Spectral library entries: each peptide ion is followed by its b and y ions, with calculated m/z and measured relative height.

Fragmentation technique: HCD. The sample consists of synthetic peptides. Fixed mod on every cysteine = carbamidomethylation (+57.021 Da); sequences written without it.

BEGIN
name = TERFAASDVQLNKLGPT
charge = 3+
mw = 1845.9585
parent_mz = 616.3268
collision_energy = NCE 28
Ion m/z	norm. int. (%)	Ion
878.400	100	b8
742.446	53	y7
629.362	52	y6
439.704	38	b8++
977.469	34	b9
217.118	23	y2
870.504	19	y8
1105.527	19	b10
815.931	18	b15++
489.238	15	b9++
676.341	12	b6
515.319	12	y5
553.267	11	b10++
274.140	10	y3
787.420	9	b14++
763.373	9	b7
605.304	8	b5
435.756	5	y8++
387.224	5	y4
371.727	4	y7++
609.809	4	b11++
338.674	4	b6++
1218.611	3	b11
485.290	3	y9++
231.098	2	b2
1332.654	2	b12
730.878	2	b13++
730.891	2	y14++
382.190	2	b7++
120.066	1	y1
534.267	1	b4
873.463	1	y16++
666.831	1	b12++
969.573	1	y9
303.156	1	b5++
END

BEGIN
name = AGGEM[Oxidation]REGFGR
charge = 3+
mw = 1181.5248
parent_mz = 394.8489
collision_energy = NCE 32
Ion m/z	norm. int. (%)	Ion
556.251	100	y10++
527.740	51	y9++
436.230	35	y4
175.119	33	y1
129.066	33	b2
434.708	29	y7++
361.191	20	y6++
379.209	20	y3
232.140	11	y2
END

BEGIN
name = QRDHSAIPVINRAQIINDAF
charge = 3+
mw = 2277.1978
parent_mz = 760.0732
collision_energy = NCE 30
Ion m/z	norm. int. (%)	Ion
348.165	100	b6++
808.406	82	b7
166.086	82	y1
404.707	80	b7++
1021.548	77	b18++
850.471	65	b15++
907.013	57	b16++
793.929	55	b14++
695.322	33	b6
237.123	26	y2
1057.067	22	b19++
453.233	22	b8++
312.646	21	b5++
964.035	19	b17++
502.767	17	b9++
694.381	14	b12++
400.194	13	b3
1470.806	10	y13
729.900	10	b13++
466.193	7	y4
827.967	6	y15++
537.253	5	b4
1274.685	5	y11
579.277	5	y5
1161.601	5	y10
269.130	5	b4++
1004.527	4	b9
352.150	4	y3
624.285	4	b5
559.309	2	b10++
END

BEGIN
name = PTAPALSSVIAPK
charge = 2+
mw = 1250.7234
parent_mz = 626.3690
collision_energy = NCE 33
Ion m/z	norm. int. (%)	Ion
982.593	100	y10
244.166	67	y2
491.800	66	y10++
199.108	52	b2
1053.630	35	y11
147.113	32	y1
270.145	32	b3
701.419	30	y7
315.203	25	y3
885.540	19	y9
814.503	19	y8
1154.678	18	y12
527.319	14	y11++
438.235	13	b5
428.287	11	y4
367.198	9	b4
614.387	7	y6
725.383	6	b8
551.319	5	b6
END

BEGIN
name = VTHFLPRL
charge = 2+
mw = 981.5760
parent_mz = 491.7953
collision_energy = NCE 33
Ion m/z	norm. int. (%)	Ion
645.408	100	y5
391.737	44	y6++
498.340	37	y4
385.256	27	y3
782.467	20	y6
338.182	9	b3
442.261	8	y7++
883.515	4	y7
201.123	4	b2
485.251	2	b4
288.203	1	y2
132.102	1	y1
598.335	1	b5
END